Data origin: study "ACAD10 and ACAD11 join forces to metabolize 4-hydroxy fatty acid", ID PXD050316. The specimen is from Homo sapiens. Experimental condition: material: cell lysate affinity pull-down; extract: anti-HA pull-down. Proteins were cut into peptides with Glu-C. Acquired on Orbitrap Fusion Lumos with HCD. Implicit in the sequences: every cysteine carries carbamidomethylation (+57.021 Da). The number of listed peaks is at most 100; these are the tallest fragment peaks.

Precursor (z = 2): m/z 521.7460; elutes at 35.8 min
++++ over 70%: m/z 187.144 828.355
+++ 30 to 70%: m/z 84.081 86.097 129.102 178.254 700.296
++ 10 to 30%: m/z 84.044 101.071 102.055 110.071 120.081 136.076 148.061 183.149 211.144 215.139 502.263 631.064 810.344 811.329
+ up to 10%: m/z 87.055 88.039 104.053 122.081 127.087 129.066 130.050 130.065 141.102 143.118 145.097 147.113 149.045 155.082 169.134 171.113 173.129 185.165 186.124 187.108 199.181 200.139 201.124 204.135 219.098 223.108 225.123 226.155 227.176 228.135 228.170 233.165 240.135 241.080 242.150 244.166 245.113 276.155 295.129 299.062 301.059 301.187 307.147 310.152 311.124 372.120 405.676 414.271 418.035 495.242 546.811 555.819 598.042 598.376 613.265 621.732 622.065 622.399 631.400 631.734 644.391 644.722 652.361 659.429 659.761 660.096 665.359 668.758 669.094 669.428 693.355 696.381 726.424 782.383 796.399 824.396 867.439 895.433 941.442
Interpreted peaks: no assignments
ID: none found